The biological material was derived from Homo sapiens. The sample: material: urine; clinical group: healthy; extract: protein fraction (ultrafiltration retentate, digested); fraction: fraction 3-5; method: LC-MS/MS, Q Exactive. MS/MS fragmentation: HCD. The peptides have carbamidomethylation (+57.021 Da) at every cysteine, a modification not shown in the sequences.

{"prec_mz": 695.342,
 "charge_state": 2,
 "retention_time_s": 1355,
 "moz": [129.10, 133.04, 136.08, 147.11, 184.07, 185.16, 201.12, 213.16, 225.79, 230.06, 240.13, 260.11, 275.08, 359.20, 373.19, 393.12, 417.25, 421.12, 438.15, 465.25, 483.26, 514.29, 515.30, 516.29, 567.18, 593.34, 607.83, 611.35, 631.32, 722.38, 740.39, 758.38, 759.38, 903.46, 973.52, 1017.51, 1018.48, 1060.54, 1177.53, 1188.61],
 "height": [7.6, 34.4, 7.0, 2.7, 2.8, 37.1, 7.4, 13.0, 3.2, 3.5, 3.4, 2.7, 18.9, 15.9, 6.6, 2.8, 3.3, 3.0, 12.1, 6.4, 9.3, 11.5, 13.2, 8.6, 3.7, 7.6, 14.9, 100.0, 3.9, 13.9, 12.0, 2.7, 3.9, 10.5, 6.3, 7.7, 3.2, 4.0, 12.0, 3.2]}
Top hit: LVCNYEPPGNVK
Confidence in the match: 0.99
Calculated mass: 1388.6758 Da; Backbone bonds with an ion: 8 of 11; Observed mass: 1388.669 Da; Order taken from the database: L1-V2, G9-V11
Peak identities: {"147.11": "y1+", "417.25": "y4+", "514.29": "y5+", "611.35": "y6+", "740.39": "y7+", "903.46": "y8+", "1017.51": "y9+", "1177.53": "y10+", "213.16": "b2+", "373.19": "b3+", "129.10": "y1-H2O+", "722.38": "y7-H2O+", "185.16": "a2+", "260.11": "internal VC", "275.08": "internal CN", "438.15": "internal CNY", "465.25": "internal PPGNV", "567.18": "internal CNYE", "133.04": "immonium C(cam)", "136.08": "immonium Y"}